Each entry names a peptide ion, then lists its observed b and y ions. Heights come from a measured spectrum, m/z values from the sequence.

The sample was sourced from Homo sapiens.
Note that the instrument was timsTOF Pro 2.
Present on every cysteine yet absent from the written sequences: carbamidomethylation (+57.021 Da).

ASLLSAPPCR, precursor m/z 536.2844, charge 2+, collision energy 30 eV
272.160 [43] = b3
432.202 [19] = y3
529.255 [71] = y4
600.292 [53] = y5
687.324 [100] = y6
800.408 [50] = y7
897.450 [9] = b9
913.492 [14] = y8

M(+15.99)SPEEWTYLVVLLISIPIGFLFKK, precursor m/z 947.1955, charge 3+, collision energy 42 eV
422.276 [38] = y3
475.297 [49] = y8(2+)
535.360 [50] = y4
575.355 [32] = y10(2+)
590.213 [39] = b5
631.897 [67] = y11(2+)
688.439 [71] = y12(2+)
739.450 [93] = y6
776.292 [35] = b6
844.050 [33] = y15(2+)
877.340 [44] = b7
949.587 [50] = y8
982.123 [100] = y17(2+)
1032.647 [50] = y18(2+)
1040.403 [14] = b8
1062.671 [32] = y9
1125.687 [68] = y19(2+)
1149.703 [14] = y10
1153.487 [32] = b9
1190.208 [47] = y20(2+)
1252.555 [39] = b10
1262.787 [72] = y11
1303.256 [40] = y22(2+)
1351.624 [62] = b11
1375.871 [14] = y12
1464.708 [35] = b12
1588.024 [14] = y14

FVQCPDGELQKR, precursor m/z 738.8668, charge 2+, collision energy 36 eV
303.214 [26] = y2
375.203 [100] = b3
431.272 [31] = y3
535.233 [14] = b4
544.357 [35] = y4
673.399 [24] = y5
730.421 [26] = y6
747.313 [28] = b6
845.448 [56] = y7
942.500 [74] = y8
1102.531 [64] = y9
1230.590 [15] = y10